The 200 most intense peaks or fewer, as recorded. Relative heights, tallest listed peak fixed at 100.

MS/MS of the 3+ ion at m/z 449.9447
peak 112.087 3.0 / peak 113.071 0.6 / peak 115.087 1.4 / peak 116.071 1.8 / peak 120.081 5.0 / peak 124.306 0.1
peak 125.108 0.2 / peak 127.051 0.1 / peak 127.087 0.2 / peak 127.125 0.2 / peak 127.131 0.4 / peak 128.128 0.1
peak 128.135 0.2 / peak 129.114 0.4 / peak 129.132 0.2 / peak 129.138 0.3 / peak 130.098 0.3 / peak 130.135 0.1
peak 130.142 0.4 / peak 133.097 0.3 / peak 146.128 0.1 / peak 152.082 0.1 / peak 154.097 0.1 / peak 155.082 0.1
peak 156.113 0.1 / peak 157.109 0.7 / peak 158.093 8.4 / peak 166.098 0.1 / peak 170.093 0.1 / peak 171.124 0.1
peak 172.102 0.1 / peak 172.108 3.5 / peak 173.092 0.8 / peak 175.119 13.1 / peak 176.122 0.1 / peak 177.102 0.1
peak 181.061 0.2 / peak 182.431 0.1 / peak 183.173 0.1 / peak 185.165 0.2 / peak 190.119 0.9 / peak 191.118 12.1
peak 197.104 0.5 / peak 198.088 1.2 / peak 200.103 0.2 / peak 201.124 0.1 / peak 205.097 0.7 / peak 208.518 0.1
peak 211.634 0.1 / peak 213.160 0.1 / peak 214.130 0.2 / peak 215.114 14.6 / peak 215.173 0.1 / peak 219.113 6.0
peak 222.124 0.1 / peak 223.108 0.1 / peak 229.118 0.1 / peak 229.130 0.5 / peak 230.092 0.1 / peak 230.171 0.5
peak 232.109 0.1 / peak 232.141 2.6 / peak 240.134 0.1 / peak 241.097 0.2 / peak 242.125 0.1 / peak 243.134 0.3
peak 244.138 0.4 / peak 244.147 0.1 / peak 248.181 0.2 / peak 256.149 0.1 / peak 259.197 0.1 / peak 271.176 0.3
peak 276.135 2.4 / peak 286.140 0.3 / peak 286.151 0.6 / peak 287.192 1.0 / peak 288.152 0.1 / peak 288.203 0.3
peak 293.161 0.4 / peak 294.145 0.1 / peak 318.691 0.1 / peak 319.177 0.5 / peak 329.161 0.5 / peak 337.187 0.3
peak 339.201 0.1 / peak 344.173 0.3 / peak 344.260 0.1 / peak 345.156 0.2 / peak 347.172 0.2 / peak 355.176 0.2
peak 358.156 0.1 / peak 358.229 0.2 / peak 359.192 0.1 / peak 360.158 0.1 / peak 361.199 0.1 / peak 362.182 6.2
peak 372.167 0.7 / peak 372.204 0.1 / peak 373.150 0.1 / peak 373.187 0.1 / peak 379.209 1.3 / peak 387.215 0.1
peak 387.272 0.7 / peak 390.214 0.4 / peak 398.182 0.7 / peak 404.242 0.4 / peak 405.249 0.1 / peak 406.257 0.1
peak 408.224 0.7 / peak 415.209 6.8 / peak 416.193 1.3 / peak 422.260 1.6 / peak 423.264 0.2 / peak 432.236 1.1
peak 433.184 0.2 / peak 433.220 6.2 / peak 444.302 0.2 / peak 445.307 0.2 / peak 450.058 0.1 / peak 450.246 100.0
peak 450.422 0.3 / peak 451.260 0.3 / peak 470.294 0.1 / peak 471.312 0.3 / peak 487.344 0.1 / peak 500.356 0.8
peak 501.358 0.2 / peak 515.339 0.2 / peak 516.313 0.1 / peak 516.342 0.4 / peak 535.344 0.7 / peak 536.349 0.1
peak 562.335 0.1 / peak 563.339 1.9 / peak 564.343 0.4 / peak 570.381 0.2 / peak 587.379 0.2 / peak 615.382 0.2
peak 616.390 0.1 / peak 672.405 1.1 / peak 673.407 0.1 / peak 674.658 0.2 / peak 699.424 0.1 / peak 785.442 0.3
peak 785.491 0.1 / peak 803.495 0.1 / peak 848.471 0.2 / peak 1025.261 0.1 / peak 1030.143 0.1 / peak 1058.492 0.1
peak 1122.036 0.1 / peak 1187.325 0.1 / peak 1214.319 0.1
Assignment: (tmt)-GYLLGDLVLR
Match probability: 99%
PTMs: a TMT 6/10/11-plex tag on the N-terminus; Chemical formula: C60[13C]4H107N14[15N]O16; Error: -0.2 ppm; Intensity explained: 16%; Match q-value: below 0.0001; Order not shown by the fragments: Y2-L3
What each peak is: y1 175.119 | y2 288.203 | y3 387.272 | y4 500.356 | y5 615.382 | y6 672.405 | y7 785.491 | b1 287.192 | b3 563.339 | b6 848.471 | y1-18 157.109 | y1-17 158.093 | y2-17 271.176 | a1 259.197 | a2 422.260 | a3 535.344 | LGD internal 286.140 | imm R-17 112.087 | imm R 129.114 | whole tag 230.171 | tag reporter 127.125 | tag reporter 127.131 | tag reporter 128.128 | tag reporter 128.135 | tag reporter 129.132 | tag reporter 129.138 | tag reporter 130.135 | tag reporter 130.142 | y1 13C 176.122 | a2 13C 423.264 | y4 13C 501.358 | a3 13C 536.349 | b3 13C 564.343 | y5 13C 616.390 | y6 13C 673.407

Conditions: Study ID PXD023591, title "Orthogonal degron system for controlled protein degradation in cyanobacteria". Sample from Synechococcus elongatus PCC 7942 = FACHB-805. The sample: strain: PCC 7942; method: TMT labelling, nanoLC-MS/MS Q Exactive HF-X, HCD DDA; mixed conditions: uninduced, 2 h induced, 4 h induced degron system (3 replicates each). The proteins were cleaved with trypsin.